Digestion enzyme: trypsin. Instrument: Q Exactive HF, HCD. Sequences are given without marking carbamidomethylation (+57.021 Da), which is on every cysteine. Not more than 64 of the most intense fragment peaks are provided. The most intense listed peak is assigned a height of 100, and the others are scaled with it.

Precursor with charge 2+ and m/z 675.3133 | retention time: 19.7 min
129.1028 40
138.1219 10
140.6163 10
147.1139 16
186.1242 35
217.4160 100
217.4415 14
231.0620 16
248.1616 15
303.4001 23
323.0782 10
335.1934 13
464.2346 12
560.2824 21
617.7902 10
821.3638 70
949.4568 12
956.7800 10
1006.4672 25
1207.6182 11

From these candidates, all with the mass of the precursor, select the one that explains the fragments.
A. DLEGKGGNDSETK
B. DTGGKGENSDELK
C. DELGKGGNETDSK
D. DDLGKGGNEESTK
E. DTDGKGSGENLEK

DDLGKGGNEESTK, choice D. Count of matched b and y ions: 4 for A, 2 for B, 2 for C, 10 for D and 2 for E.

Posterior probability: 0.99
Marked peaks: 129.1028 is y1-H2O, 147.1139 is y1, 186.1242 is internal GK, 231.0620 is b2, 248.1616 is y2, 335.1934 is y3, 464.2346 is y4, 560.2824 is y11^2, 617.7902 is y12^2, 821.3638 is y8, 949.4568 is y9, 1006.4672 is y10